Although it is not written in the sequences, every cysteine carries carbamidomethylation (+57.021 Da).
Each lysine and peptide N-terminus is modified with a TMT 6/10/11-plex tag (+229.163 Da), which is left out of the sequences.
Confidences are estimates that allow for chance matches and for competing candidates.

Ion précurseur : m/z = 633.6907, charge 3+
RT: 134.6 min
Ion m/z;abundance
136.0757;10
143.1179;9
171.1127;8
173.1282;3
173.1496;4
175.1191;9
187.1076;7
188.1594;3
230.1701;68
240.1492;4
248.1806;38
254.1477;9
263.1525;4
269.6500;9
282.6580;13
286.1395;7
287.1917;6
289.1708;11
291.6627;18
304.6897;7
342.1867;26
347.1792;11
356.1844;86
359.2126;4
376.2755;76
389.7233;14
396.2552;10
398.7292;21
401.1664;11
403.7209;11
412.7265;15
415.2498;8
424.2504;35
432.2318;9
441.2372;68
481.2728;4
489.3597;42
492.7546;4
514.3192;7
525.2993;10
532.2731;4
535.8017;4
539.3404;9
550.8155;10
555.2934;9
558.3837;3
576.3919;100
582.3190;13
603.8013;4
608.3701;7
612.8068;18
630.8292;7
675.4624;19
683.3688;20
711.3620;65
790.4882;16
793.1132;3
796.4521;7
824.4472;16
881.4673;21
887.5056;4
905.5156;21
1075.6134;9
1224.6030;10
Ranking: {"GHTGEIGLDDVSLK": "99%"}
Mods: only the fixed ones
Monoisotopic mass: 1898.0515 Da
Precursor mass error: -0.6 ppm
Matched intensity: 79%
Cleavages seen: 13 of 13
Protein match: Nephronectin (NPNT, Q6UXI9)
Location: 544-557
Order taken from the database: none
Assigned peaks: internal IG-CO = 143.1179 | internal IG = 171.1127 | internal VS = 187.1076 | whole tag = 230.1701 | b3-H2O++ = 254.1477 | b3++ = 263.1525 | b4-H2O++ = 282.6580 | internal GLD = 286.1395 | b1+ = 287.1917 | b4++ = 291.6627 | b5-H2O++ = 347.1792 | b5++ = 356.1844 | y1+ = 376.2755 | a2+ = 396.2552 | internal GLDD = 401.1664 | b6-H2O++ = 403.7209 | b6++ = 412.7265 | b2+ = 424.2504 | b7-H2O++ = 432.2318 | b7++ = 441.2372 | y2+ = 489.3597 | b3+ = 525.2993 | b9++ = 555.2934 | y3-H2O+ = 558.3837 | y3+ = 576.3919 | b4+ = 582.3190 | b10-H2O++ = 603.8013 | b10++ = 612.8068 | y4+ = 675.4624 | a5+ = 683.3688 | b5+ = 711.3620 | y5+ = 790.4882 | a6+ = 796.4521 | b6+ = 824.4472 | b7+ = 881.4673 | y6-H2O+ = 887.5056 | y6+ = 905.5156 | y8+ = 1075.6134 | b10+ = 1224.6030

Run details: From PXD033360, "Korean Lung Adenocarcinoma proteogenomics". The origin of the sample is Homo sapiens. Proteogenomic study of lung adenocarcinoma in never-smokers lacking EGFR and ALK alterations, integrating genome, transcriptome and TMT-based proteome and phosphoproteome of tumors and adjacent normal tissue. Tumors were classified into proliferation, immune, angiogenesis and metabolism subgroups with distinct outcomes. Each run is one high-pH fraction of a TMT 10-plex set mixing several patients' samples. Recorded for this sample: material: lung tissue; clinical group: never-smoker lung adenocarcinoma without EGFR or ALK alteration; extract: tryptic peptides, high-pH reversed-phase fraction, global proteome; fraction: 7. Digestion of the proteins employed trypsin. MS/MS on Q Exactive, fragmentation by HCD.